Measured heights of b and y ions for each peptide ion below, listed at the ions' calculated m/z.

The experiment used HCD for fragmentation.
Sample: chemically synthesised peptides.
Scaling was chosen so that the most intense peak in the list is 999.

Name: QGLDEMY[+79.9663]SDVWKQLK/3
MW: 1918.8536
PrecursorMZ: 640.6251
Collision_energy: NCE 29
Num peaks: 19
147.113 240 y1+
186.087 150 b2+
260.197 170 y2+
299.171 160 b3+
351.719 100 y5++
388.255 120 y3+
401.253 110 y6++
502.282 140 y8++
516.350 280 y4+
623.797 739 y9++
689.317 899 y10++
702.430 509 y5+
753.839 230 y11++
801.498 190 y6+
811.352 999 y12++
867.894 110 y13++
896.405 430 y14++
916.525 100 y7+
1003.557 240 y8+

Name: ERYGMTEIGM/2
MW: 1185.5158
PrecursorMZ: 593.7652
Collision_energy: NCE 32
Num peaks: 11
150.058 310 y1+
207.080 330 y2+
286.151 20 b2+
320.164 50 y3+
434.187 20 b7++
506.236 20 b4+
637.276 70 b5+
738.316 100 y7+
867.367 999 b7+
980.451 170 b8+
1037.472 130 b9+

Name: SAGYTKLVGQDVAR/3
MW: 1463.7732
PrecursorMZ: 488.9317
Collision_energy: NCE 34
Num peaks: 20
159.076 606 b2+
175.119 213 y1+
216.098 131 b3+
246.156 131 y2+
345.224 328 y3+
460.251 295 y4+
480.209 16 b5+
493.293 197 y9++
543.817 147 y10++
588.310 115 y5+
608.304 16 b6+
625.349 33 y11++
645.331 999 y6+
653.859 262 y12++
689.378 49 y13++
721.388 82 b7+
744.400 786 y7+
857.484 655 y8+
985.579 115 y9+
1086.627 49 y10+

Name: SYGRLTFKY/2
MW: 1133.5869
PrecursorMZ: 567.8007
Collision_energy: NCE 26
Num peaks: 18
182.081 260 y1+
251.103 160 b2+
308.124 10 b3+
310.176 370 y2+
339.682 20 b6++
413.216 20 b7++
442.753 60 y7++
457.245 90 y3+
464.225 70 b4+
477.264 659 b8++
524.285 70 y8++
558.292 40 y4+
577.309 100 b5+
671.376 20 y5+
678.357 310 b6+
825.425 999 b7+
884.499 160 y7+
953.520 190 b8+

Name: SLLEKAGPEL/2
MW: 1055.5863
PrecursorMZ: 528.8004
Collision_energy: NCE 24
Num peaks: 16
132.102 50 y1+
201.123 579 b2+
314.207 150 b3+
358.197 40 y3+
428.742 380 y8++
443.250 60 b4+
463.253 60 b9++
485.284 40 y9++
486.256 40 y5+
571.345 10 b5+
614.351 150 y6+
642.382 30 b6+
699.404 40 b7+
743.393 470 y7+
856.477 999 y8+
925.499 80 b9+

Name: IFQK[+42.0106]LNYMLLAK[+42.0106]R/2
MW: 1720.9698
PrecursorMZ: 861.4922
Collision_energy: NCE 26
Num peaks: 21
175.119 80 y1+
261.160 130 b2+
345.224 170 y2+
389.218 160 b3+
416.262 450 y3+
529.346 380 y4+
559.324 420 b4+
642.430 310 y5+
667.387 40 y10++
731.416 300 y11++
773.470 380 y6+
786.451 50 b6+
804.950 90 y12++
936.534 350 y7+
949.514 50 b7+
1050.576 999 y8+
1080.555 110 b8+
1163.661 709 y9+
1193.639 40 b9+
1333.766 440 y10+
1461.825 140 y11+

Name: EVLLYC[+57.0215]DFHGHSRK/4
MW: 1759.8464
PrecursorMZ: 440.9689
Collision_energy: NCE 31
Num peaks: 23
147.113 80 y1+
229.118 110 b2+
264.156 20 y4++
290.156 30 y7+++
292.667 40 y5++
303.214 10 y2+
342.202 50 b3+
361.196 170 y6++
381.842 50 y9+++
390.246 90 y3+
434.730 230 y7++
436.196 210 y10+++
455.286 20 b4+
473.891 20 y11+++
492.244 310 y8++
527.305 70 y4+
572.259 999 y9++
584.326 300 y5+
653.791 769 y10++
710.333 160 y11++
721.385 100 y6+
868.454 40 y7+
983.481 40 y8+

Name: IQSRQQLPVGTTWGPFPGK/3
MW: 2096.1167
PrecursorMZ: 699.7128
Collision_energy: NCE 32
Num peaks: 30
147.113 80 y1+
204.134 110 y2+
242.150 180 b2+
301.187 899 y3+
307.174 30 b5++
329.182 20 b3+
371.204 370 b6++
394.708 20 y7++
427.746 220 b7++
448.255 20 y4+
476.272 150 b8++
485.283 20 b4+
525.806 50 b9++
545.308 200 y5+
554.317 20 b10++
602.330 509 y6+
613.342 260 b5+
622.327 210 y12++
741.400 669 b6+
788.409 390 y7+
854.484 999 b7+
889.457 230 y8+
928.494 190 y17++
990.504 100 y9+
992.524 70 y18++
1047.526 629 y10+
1050.605 100 b9+
1107.627 60 b10+
1146.594 150 y11+
1243.647 519 y12+

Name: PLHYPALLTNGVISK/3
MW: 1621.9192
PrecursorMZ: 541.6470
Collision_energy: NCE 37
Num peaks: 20
147.113 330 y1+
211.144 80 b2+
234.145 619 y2+
256.137 30 b4++
304.663 110 b5++
340.182 300 b6++
347.229 609 y3+
348.203 649 b3+
396.724 40 b7++
446.297 40 y4+
503.319 360 y5+
511.266 949 b4+
608.319 40 b5+
617.362 440 y6+
679.356 999 b6+
695.398 30 b13++
718.409 729 y7+
792.440 809 b7+
831.493 250 y8+
905.524 110 b8+

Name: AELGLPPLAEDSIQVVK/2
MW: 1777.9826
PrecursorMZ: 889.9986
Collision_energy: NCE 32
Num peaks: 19
147.113 60 y1+
201.087 170 b2+
246.181 60 y2+
314.171 60 b3+
345.250 20 y3+
371.193 310 b4+
473.308 40 y4+
484.277 70 b5+
586.392 10 y5+
599.838 120 y11++
648.364 999 y12++
673.424 50 y6+
788.451 40 y7+
917.494 40 y8+
988.531 90 y9+
1101.615 40 y10+
1198.668 120 y11+
1295.721 589 y12+
1465.826 10 y14+

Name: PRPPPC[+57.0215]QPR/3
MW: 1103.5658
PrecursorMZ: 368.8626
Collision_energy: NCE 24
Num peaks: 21
136.589 60 y2++
175.119 180 y1+
176.111 50 b3++
224.637 390 b4++
254.161 999 b2+
272.172 779 y2+
273.163 230 b5++
329.160 110 y5++
351.214 579 b3+
353.179 190 b6++
377.687 420 y6++
400.230 579 y3+
417.208 100 b7++
426.213 689 y7++
448.267 60 b4+
504.264 180 y8++
560.261 849 y4+
657.314 529 y5+
705.350 130 b6+
754.366 60 y6+
833.409 10 b7+

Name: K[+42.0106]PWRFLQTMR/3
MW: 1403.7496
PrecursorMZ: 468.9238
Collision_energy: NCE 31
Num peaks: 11
175.119 60 y1+
305.677 20 b4++
379.211 10 b5++
407.207 40 y3+
476.263 50 y7++
535.266 50 y4+
569.303 300 y8++
617.829 999 y9++
648.350 10 y5+
757.414 10 b5+
795.418 30 y6+

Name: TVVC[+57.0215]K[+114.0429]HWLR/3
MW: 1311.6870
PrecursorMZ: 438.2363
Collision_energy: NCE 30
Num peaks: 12
175.119 170 y1+
201.123 200 b2+
288.203 130 y2+
306.174 20 y4++
427.243 80 y5++
474.282 250 y3+
507.259 529 y6++
556.793 999 y7++
606.327 110 y8++
611.341 330 y4+
853.479 190 y5+
1013.510 90 y6+